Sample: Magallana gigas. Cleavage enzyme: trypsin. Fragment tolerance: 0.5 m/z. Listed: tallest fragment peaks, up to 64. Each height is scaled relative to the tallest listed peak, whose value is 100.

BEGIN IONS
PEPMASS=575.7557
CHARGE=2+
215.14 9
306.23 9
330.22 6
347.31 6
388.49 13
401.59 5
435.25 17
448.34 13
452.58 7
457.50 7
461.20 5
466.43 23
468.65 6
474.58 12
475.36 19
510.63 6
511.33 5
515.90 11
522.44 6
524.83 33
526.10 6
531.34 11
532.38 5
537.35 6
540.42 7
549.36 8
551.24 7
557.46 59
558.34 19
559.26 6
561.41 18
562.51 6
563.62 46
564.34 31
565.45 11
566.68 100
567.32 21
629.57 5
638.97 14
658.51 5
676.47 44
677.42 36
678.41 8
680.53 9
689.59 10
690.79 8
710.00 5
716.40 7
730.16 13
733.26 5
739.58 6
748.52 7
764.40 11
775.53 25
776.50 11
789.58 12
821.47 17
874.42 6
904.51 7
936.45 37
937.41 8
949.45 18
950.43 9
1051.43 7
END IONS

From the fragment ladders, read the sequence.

From precursor m/z 575.7557 and charge 2+, the neutral mass comes to 1149.497 Da.

Here is the y series, read from the C-terminus and starting from water plus a proton (19.018):
y2 306.23: +287.21 = a mass that would fit M + R, or T + W
y3 435.25: +129.02 = E
y4 564.34: +129.09 = E
y5 677.42: +113.08 = L/I
y6 764.40: +86.98 = S
y7 821.47: +57.07 = G
y8 936.45: +114.98 = D
y9 1051.43: +114.98 = D
Interval from the last y ion to the full peptide (MH+): 99.07 = V

Start at 1.007 (a proton) and follow the b series from the N-terminus:
b2 215.14: +214.13 = a mass that would fit D + V, or L/I + T
b3 330.22: +115.08 = D
b? 716.40: +386.18 = a gap of unknown composition
From the last b ion up to MH+ less water: 416.09 = a gap of unknown composition

So far the sequence reads VDDGSLEE{287.21}, with masses in place of the unread parts. Read L as L or I.

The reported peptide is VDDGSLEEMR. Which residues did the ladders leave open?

MR accounts for the 287.21 gap (calc. 287.142).
Calculated mass 1149.497 Da; observed 1149.497 Da.

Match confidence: 99%
Fragment ions: 306.23 = y2 +MR, 435.25 = y3 +E, 564.34 = y4 +E, 677.42 = y5 +L, 764.40 = y6 +S, 821.47 = y7 +G, 936.45 = y8 +D, 1051.43 = y9 +D, 215.14 = b2 +VD, 330.22 = b3 +D, 716.40 = b7, 566.68 = p-H2O²⁺, 565.45 = y4 iso1, 678.41 = y5 iso1, 937.41 = y8 iso1